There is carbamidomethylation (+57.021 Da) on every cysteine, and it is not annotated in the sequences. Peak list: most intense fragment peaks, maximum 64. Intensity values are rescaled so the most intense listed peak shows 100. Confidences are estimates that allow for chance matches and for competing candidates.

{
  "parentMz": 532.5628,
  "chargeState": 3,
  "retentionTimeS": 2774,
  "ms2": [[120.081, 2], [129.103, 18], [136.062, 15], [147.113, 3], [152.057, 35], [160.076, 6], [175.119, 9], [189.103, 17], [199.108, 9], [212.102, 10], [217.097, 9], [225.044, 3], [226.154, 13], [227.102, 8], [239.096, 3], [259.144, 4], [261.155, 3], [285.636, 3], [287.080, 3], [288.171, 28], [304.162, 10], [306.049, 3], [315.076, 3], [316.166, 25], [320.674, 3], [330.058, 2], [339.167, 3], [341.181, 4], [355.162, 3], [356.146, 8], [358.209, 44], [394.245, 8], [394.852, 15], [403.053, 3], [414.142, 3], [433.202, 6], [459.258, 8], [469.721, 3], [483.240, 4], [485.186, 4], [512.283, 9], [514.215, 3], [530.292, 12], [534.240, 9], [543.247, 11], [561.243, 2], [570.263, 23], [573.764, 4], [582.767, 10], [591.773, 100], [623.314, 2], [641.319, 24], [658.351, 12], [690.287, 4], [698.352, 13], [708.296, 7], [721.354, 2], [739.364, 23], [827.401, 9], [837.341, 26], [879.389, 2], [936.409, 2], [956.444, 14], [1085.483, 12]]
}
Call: S[Phospho]FVPEEEKHEER
Match probability: 0.99
Mods: phosphorylation on S1; Error: +0.1 ppm; Matched intensity: 46%; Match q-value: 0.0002; Protein's organism: Homo sapiens; Observed mass: 1594.667 Da; Stretches of unproven order: S1-F2
Marked peaks: 120.081 -> imm(F) | 175.119 -> y1 | 199.108 -> PE-CO internal | 217.097 -> b2-H3PO4 | 227.102 -> PE internal | 285.636 -> y4++ | 287.080 -> a2 | 304.162 -> y2 | 315.076 -> b2 | 316.166 -> b3-H3PO4 | 356.146 -> PEE internal | 394.852 -> y9+++ | 414.142 -> b3 | 433.202 -> y3 | 469.721 -> y7-H2O++ | 485.186 -> PEEE internal | 534.240 -> y8-H2O++ | 543.247 -> y8++ | 570.263 -> y4 | 582.767 -> y9-H2O++ | 591.773 -> y9++ | 698.352 -> y5 | 827.401 -> y6 | 956.444 -> y7 | 1085.483 -> y8

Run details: Origin (species): Homo sapiens. Cleaved with trypsin. Instrument used: Q Exactive.